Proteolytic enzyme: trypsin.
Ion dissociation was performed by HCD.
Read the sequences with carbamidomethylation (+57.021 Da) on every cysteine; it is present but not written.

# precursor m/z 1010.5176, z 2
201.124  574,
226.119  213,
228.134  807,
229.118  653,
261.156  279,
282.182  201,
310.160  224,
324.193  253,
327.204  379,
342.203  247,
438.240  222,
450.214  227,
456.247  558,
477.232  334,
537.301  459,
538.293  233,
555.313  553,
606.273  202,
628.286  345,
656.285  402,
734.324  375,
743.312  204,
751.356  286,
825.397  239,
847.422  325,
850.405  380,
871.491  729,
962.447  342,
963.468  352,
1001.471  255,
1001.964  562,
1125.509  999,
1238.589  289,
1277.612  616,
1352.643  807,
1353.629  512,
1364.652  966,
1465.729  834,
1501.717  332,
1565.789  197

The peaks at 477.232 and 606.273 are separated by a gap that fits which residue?
The spacing of 129.041 matches glutamate (E), whose residue mass is 129.043.

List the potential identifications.
EVLNVLNIYDIQESENK
Assignment confidence: 0.99

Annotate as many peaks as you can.
  261.156 y_2+
  477.232 y_4+
  606.273 y_5+
  734.324 y_6+
  847.422 y_7+
  962.447 y_8+
  1125.509 y_9+
  1238.589 y_10+
  1352.643 y_11+
  1465.729 y_12+
  229.118 b_2+
  342.203 b_3+
  456.247 b_4+
  555.313 b_5+
  324.193 b_3-H2O+
  438.240 b_4-H2O+
  537.301 b_5-H2O+
  538.293 b_5-NH3+
  201.124 a_2+
  228.134 int(LN)
  327.204 int(VLN)